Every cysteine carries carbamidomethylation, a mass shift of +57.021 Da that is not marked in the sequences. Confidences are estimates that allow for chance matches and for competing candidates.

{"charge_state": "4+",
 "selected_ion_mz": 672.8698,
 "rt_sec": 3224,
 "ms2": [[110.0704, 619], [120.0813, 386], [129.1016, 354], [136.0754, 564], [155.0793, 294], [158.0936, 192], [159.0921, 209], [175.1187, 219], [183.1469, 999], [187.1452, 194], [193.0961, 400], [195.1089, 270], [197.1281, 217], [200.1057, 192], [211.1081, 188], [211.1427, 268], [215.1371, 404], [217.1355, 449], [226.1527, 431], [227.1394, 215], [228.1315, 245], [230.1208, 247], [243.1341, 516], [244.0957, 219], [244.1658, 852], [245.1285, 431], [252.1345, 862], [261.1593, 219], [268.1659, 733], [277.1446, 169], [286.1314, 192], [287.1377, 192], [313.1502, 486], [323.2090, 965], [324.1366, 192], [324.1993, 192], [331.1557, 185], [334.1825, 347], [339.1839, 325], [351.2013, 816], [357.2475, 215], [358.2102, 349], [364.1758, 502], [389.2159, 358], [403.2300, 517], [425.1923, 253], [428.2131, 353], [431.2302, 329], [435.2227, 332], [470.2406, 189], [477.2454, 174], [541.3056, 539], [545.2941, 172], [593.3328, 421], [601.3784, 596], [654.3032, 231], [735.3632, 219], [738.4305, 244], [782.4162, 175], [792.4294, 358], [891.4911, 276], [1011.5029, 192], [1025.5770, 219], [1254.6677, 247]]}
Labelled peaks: 244.1658 is y2, 357.2475 is y3, 601.3784 is y5, 738.4305 is y6, 1025.5770 is y8, 1254.6677 is y10, 243.1341 is b2, 541.3056 is b5, 792.4294 is b8, 891.4911 is b9, 129.1016 is y1-H2O, 227.1394 is y2-NH3, 215.1371 is a2, 252.1345 is int(PPG), 268.1659 is int(PIG), 351.2013 is int(PPGV), 425.1923 is int(TWH), 428.2131 is int(EVQA), 431.2302 is int(PIGY), 435.2227 is int(GYIT), 110.0704 is Imm-H, 120.0813 is Imm-F, 136.0754 is Imm-Y, 159.0921 is Imm-W
Putative peptide: IEVQAPPGVPIGYITQTWHPFLPK
Confidence in the match: 0.90
Mods: none
Calculated monoisotopic mass: 2687.4475 Da
Error: +0.9 ppm
Bond coverage: 10 of 23
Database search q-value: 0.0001
From protein: Phospholipid scramblase (PLSCR1, G1TPG1)

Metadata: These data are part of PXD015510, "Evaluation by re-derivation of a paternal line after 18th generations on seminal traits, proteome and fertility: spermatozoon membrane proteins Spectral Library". The biological source of the sample is Oryctolagus cuniculus cuniculus. Sample conditions: strain: paternal line R; material: spermatozoa. Proteolysis was carried out with trypsin. Data were collected on TripleTOF 5600.